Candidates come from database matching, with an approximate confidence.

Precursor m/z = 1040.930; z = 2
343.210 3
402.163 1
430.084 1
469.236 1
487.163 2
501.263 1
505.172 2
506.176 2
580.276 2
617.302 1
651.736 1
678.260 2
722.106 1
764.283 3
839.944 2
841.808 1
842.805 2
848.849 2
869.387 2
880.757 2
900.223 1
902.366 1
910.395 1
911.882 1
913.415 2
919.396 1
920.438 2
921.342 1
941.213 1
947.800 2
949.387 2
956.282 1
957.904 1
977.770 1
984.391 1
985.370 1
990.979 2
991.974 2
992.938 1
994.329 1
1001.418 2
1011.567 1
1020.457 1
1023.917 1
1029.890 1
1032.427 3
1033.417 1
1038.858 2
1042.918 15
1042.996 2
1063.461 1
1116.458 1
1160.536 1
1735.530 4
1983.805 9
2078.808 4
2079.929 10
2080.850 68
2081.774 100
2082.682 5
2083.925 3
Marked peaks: 1160.536 y9, 919.396 y15++, 505.172 b4, 921.342 b8, 910.395 y15-H2O++, 487.163 b4-H2O, 1116.458 b10-NH3, 1032.427 parent-NH3++, 2080.850 parent
Best match: NETC[+57.0215]SNNTVIS[+79.9663]QDLDYK
Match confidence: low, 55%
Lower-ranked matches: NETC[+57.0215]SNNTVISQDLDY[+79.9663]K, very low, 5%
These differ only in where the modification sits.
Neutral mass: 2079.845 Da

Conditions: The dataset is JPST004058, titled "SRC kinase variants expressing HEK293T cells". The sample under study is from Homo sapiens. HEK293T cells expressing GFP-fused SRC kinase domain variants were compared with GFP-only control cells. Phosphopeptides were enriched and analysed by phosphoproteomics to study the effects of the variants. Proteins were subjected to digestion with trypsin.